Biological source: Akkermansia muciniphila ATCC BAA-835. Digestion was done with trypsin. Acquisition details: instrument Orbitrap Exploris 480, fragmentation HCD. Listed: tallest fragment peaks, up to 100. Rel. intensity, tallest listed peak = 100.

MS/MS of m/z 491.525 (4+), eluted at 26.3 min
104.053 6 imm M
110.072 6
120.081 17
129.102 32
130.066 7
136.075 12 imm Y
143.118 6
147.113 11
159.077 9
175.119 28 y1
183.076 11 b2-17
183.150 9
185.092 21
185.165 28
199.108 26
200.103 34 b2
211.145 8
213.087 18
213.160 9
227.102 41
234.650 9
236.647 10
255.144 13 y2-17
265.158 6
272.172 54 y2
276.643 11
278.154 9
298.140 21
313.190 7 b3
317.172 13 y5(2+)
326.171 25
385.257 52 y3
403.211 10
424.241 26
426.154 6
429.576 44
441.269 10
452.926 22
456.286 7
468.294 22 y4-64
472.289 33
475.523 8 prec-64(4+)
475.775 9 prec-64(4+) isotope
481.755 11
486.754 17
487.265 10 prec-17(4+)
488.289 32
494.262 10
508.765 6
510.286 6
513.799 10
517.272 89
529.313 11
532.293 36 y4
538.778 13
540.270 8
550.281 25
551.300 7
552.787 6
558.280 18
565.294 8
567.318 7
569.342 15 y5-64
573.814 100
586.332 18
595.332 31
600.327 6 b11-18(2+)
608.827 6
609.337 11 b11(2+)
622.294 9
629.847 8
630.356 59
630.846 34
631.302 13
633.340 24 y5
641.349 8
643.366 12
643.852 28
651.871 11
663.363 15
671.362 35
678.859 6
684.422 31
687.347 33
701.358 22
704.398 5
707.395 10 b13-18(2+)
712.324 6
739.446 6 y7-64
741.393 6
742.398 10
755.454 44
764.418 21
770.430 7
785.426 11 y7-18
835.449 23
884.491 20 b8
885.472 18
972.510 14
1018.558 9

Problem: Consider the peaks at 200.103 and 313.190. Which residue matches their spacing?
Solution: A residue mass of 113.084, that of leucine or isoleucine (L/I), matches the observed gap of 113.087.

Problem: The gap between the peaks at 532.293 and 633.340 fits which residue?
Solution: Gap of 101.047 observed, consistent with residue mass 101.048 for threonine (T).

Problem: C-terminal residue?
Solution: Arginine, symbol R.

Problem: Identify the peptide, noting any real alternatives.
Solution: AQLKAEKDYIGLTM[Oxidation]LPR
Assignment confidence: almost certain
Looks chimeric with: RQWSLVDNPSLR, charge 3, m/z 490.93; its peaks: 472.29 -> y4; 558.28 -> b4; 586.33 -> y5; 671.36 -> b5; 701.36 -> y6; 770.43 -> b6